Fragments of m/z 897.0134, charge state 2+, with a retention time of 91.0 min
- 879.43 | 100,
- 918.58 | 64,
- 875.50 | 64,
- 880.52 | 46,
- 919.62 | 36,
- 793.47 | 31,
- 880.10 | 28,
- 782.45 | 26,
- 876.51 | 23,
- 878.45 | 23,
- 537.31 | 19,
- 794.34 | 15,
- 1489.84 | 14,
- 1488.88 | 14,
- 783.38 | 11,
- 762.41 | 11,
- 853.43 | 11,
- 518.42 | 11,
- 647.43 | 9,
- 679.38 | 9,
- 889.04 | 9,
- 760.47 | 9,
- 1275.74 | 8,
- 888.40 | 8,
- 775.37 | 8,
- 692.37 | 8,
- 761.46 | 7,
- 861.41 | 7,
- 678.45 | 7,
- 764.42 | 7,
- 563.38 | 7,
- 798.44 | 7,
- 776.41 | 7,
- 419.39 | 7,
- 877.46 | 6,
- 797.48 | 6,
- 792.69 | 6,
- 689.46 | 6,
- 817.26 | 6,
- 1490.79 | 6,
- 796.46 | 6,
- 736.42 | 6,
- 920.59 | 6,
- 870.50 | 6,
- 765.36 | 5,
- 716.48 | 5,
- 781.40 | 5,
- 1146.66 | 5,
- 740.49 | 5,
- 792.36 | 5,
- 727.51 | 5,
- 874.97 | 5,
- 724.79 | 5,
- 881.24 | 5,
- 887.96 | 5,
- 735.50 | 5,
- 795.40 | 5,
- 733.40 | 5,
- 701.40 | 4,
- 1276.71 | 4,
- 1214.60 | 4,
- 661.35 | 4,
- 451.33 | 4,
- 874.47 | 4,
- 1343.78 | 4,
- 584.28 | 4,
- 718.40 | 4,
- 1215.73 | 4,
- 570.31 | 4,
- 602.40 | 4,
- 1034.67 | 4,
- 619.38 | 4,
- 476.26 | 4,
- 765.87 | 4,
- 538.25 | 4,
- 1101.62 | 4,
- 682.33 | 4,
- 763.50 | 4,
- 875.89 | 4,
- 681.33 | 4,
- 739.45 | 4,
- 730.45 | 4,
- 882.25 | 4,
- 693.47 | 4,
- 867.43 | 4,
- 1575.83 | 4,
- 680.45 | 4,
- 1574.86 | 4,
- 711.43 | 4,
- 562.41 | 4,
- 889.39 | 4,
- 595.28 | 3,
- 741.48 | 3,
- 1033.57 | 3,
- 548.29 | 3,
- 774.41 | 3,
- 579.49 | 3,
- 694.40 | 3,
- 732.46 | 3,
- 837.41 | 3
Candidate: (itraq8)-NVEIDPEIQK(itraq8) 95%
Modified residues: an iTRAQ 8-plex tag on the N-terminus and an iTRAQ 8-plex tag on K10; Theoretical neutral mass: 1792.0192 Da; Precursor error: -3.9 ppm; Order not shown by the fragments: P6-E7
Fragment assignments: 419.39 b1, 451.33 y1, 518.42 b2, 562.41 y2-NH3, 579.49 y2, 619.38 a3, 647.43 b3, 692.37 y3, 693.47 y3 isotope, 732.46 a4, 760.47 b4, 875.50 b5, 918.58 y5, 919.62 y5 isotope, 1033.57 y6, 1101.62 b7, 1146.66 y7, 1214.60 b8, 1215.73 b8 isotope, 1275.74 y8, 1276.71 y8 isotope

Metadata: Sample organism: Homo sapiens. The proteins were cleaved with trypsin. The fragmentation method was CID, and the measurements were made on Orbitrap Fusion ETD. Fragments were measured at unit resolution, so match them within 0.5 m/z.